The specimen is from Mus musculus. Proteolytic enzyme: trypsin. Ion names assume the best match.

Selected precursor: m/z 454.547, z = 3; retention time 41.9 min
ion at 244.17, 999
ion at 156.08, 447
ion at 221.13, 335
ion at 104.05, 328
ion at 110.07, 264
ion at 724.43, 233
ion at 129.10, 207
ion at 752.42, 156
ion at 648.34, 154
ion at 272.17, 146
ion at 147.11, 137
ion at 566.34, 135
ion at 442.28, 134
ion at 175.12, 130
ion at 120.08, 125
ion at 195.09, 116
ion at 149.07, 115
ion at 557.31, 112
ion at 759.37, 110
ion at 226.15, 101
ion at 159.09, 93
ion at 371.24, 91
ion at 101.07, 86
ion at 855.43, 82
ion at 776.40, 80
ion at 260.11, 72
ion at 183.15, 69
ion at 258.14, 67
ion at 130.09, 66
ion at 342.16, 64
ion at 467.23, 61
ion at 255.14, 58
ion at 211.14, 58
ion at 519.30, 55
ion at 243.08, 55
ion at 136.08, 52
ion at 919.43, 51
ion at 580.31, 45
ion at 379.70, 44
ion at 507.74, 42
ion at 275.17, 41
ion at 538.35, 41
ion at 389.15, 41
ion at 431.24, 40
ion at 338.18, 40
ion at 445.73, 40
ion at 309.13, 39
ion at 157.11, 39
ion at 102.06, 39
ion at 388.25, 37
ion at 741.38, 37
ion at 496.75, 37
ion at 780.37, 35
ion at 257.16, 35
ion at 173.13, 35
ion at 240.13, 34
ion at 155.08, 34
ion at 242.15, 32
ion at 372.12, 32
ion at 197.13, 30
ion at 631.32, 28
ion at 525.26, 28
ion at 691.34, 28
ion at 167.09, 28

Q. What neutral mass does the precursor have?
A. Evaluating 3 × (m/z − 1.00728) gives 1360.619 Da.

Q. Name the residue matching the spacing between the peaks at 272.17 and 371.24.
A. Here the gap is 99.07, a match for valine (V) with its residue mass of 99.07.

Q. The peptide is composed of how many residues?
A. Length: 12 residues.

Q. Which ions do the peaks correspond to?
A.
y1: 175.12
y2: 272.17
y3: 371.24
y4: 442.28
y8: 919.43
y1-H2O: 157.11
y2-NH3: 255.14
y7-CH4SO: 741.38
y8-CH4SO: 855.43
a2: 221.13
GHN internal: 309.13
FGH internal: 342.16
imm. M: 104.05
imm. H: 110.07
imm. F: 120.08

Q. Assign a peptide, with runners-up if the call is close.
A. TFGHNTM[+15.9949]DAVPR
P(correct): 99%

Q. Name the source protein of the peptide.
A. Solute carrier family 12 member 2 (Slc12a2, P55012), residues 205 to 216.

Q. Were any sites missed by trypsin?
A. Zero missed sites.